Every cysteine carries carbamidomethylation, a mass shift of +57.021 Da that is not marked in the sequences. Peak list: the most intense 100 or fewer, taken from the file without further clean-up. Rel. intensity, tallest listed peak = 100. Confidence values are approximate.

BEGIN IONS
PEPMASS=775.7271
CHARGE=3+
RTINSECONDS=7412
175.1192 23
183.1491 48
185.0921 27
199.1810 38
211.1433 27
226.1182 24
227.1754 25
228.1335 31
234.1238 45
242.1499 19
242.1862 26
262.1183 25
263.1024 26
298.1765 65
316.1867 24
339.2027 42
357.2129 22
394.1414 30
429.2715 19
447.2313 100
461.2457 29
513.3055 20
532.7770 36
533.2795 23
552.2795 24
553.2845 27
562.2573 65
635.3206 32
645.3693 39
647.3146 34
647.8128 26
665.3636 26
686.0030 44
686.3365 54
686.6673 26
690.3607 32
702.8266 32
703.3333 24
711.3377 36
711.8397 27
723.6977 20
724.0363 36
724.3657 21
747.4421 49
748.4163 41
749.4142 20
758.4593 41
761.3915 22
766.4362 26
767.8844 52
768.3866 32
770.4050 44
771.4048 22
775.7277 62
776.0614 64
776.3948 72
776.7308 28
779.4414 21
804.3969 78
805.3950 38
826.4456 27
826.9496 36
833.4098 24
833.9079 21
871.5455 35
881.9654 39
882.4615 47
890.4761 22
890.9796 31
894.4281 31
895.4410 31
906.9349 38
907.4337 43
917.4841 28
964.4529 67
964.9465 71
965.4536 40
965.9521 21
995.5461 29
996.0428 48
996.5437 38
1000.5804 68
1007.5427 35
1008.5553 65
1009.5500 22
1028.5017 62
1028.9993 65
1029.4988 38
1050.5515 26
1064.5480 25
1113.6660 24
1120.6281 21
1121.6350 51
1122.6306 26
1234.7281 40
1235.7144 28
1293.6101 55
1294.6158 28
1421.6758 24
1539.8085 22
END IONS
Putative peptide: (carb)-IIKDFMIQGGDFINKDGTGGR
Assignment confidence: 0.75
Other contenders: IIK(carb)DFMIQGGDFINKDGTGGR (confidence 0.05)
Same sequence; the site is what is uncertain.
Explained peaks, assuming the first:
- y5, 447.2313
- y8, 804.3969
- parent^3+ iso2, 776.3948
- y18^2+ iso1, 964.9465
- y18^2+, 964.4529
- y6, 562.2573
- y19^2+ iso1, 1028.9993
- parent^3+ iso1, 776.0614
- parent^3+, 775.7277
- y19^2+, 1028.5017
- y13, 1293.6101
- y19^3+ iso1, 686.3365
- y15^2+, 767.8844
- b15^2+, 882.4615
- y19^3+, 686.0030
- y17^2+ iso1, 907.4337
- y18^2+ iso2, 965.4536
- y19^2+ iso2, 1029.4988
- y8 iso1, 805.3950
- y17^2+, 906.9349
- y20^3+ iso1, 724.0363
- y10^2+, 532.7770
- y14^2+, 711.3377
- y13^2+, 647.3146
- y15^2+ iso1, 768.3866
- y7, 690.3607
- y14-NH3^2+, 702.8266
- internal DFM, 394.1414
- parent^3+ iso3, 776.7308
- y9, 917.4841
- y13 iso1, 1294.6158
- y14^2+ iso1, 711.8397
- y19^3+ iso2, 686.6673
- y13^2+ iso1, 647.8128
- a2, 242.1862
- y10, 1064.5480
- y16^2+, 833.4098
- y14, 1421.6758
- y14-NH3^2+ iso1, 703.3333
- y1, 175.1192
- y10^2+ iso1, 533.2795
- b13^2+, 761.3915
- internal IKD, 357.2129
- y18^2+ iso3, 965.9521
- y20^3+ iso2, 724.3657
- y16^2+ iso1, 833.9079
- b4, 513.3055
- y20^3+, 723.6977

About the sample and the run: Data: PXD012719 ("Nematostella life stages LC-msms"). Origin (species): Nematostella vectensis. Digestion enzyme: trypsin. Instrument and fragmentation method: Q Exactive, HCD.